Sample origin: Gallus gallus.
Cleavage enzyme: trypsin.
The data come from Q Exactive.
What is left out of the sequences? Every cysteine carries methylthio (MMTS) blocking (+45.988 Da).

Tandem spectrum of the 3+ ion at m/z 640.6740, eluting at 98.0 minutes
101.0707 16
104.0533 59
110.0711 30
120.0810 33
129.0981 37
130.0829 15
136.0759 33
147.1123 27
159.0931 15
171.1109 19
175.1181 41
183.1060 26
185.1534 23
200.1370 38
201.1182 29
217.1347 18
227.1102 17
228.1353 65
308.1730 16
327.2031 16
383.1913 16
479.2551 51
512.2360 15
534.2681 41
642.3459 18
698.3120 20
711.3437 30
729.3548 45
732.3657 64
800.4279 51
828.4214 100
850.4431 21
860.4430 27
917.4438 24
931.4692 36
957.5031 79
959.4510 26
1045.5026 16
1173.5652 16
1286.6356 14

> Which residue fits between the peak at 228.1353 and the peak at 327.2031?
They sit 99.0678 apart, and that matches valine (V) (residue mass 99.0684).

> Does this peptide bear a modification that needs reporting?
No, nothing to report.

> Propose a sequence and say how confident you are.
INVLGHLQQGGAPTPFDR (prob. 99%)

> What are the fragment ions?
228.1353 (b2), 732.3657 (y6), 534.2681 (y4), 175.1181 (y1), 200.1370 (a2), 120.0810 (imm. F), 110.0711 (imm. H), 917.4438 (y9), 1173.5652 (y11), 1045.5026 (y10), 308.1730 (internal LGH), 101.0707 (imm. Q), 327.2031 (b3), 1286.6356 (y12)

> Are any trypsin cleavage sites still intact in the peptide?
No, none.

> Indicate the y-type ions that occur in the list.
y1, y4, y6, y9, y10, y11 and y12.